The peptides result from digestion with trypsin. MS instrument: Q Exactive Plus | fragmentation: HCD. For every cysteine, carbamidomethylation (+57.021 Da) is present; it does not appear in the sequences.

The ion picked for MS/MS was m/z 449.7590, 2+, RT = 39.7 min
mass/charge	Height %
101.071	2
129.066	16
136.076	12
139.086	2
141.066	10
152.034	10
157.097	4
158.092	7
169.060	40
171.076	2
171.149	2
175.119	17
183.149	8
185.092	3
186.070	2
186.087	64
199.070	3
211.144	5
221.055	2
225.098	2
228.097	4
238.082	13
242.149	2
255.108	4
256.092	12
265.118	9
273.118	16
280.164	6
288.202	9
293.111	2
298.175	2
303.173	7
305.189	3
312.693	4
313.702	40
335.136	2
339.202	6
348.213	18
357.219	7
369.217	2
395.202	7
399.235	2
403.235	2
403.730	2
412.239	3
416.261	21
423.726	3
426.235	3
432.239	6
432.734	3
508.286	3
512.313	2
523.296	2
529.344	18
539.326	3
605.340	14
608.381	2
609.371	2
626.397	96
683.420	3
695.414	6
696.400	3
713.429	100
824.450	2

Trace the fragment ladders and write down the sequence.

In neutral form, the 2+ precursor at m/z 449.7590 has a mass of 897.503 Da.

y ions in order from the C-terminus, measured from water plus a proton (19.018):
y1 175.119: +156.101 = R
y2 288.202: +113.083 = L/I
y3 416.261: +128.059 = Q
y4 529.344: +113.083 = L/I
y5 626.397: +97.053 = P
y6 713.429: +87.032 = S
From the last y ion to the whole peptide (MH+): 185.08 = a gap consistent with A + N, or G + Q

b ladder (N-terminus first), start = proton (1.007):
b2 186.087: +185.080 = a gap consistent with A + N, or G + Q
b3 273.118: +87.031 = S

Combined: {185.080}SPLQLR. These steps give only the mass of each gap. Leu and Ile weigh the same, so both are written L.

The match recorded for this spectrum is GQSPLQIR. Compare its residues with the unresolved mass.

Gap 185.080 -> GQ (185.080)
Whole peptide: calculated 897.503 Da, measured 897.503.

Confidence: confident
Peak annotations: 101.071 = Q immonium, 157.097 = int SP-CO, 158.092 = a2, 169.060 = b2-NH3, 175.119 = y1, 183.149 = int PL-CO, 185.092 = int SP, 186.087 = b2, 211.144 = int PL, 242.149 = int LQ, 255.108 = b3-H2O, 256.092 = b3-NH3, 273.118 = b3, 280.164 = int SPL-H2O, 288.202 = y2, 298.175 = int SPL, 305.189 = y5-NH3 2+, 313.702 = y5 2+, 339.202 = int PLQ, 348.213 = y6-H2O 2+, 357.219 = y6 2+, 399.235 = y3-NH3, 412.239 = y7-H2O 2+, 416.261 = y3, 426.235 = int QSPL, 512.313 = y4-NH3, 529.344 = y4, 609.371 = y5-NH3, 626.397 = y5, 695.414 = y6-H2O, 696.400 = y6-NH3, 713.429 = y6